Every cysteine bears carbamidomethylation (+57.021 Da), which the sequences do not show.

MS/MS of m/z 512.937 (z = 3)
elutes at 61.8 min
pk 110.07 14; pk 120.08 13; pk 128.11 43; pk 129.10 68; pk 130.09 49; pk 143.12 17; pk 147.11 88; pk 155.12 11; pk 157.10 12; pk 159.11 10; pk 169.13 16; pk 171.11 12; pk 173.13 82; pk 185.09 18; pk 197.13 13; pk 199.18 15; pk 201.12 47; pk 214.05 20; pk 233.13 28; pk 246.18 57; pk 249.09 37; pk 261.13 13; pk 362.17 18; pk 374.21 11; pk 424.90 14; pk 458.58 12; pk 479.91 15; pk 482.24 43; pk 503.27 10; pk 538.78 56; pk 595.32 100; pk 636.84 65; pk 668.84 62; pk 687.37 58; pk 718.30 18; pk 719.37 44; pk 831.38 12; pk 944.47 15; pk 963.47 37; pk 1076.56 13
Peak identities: 147.11 (y1) | 246.18 (y2) | 963.47 (y8) | 482.24 (y8 2+) | 1076.56 (y9) | 538.78 (y9 2+) | 595.32 (y10 2+) | 668.84 (y11 2+) | 719.37 (y12 2+) | 479.91 (y12 3+) | 201.12 (b2) | 129.10 (y1-H2O) | 130.09 (y1-NH3) | 636.84 (y11-CH4SO 2+) | 687.37 (y12-CH4SO 2+) | 173.13 (a2) | 233.13 (internal M[Oxidation]L-CO) | 249.09 (internal TM[Oxidation]) | 261.13 (internal M[Oxidation]L) | 362.17 (internal TM[Oxidation]L) | 374.21 (internal M[Oxidation]LI)
Peptide: VTM[Oxidation]LISGRCQEVK
Estimated confidence: 0.99
Not ruled out: none close
Modified residues: oxidation on M3; Formula: C63H113N19O21S2; Species: Homo sapiens; Neutral mass: 1535.789 Da; Order not fixed by the main ion series: S6-E11

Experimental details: The sample derives from Homo sapiens. Experimental condition: material: colorectal tissue, microdissected cells (FFPE); clinical group: cancer. The proteins were cleaved with trypsin. Peptides were fragmented with HCD.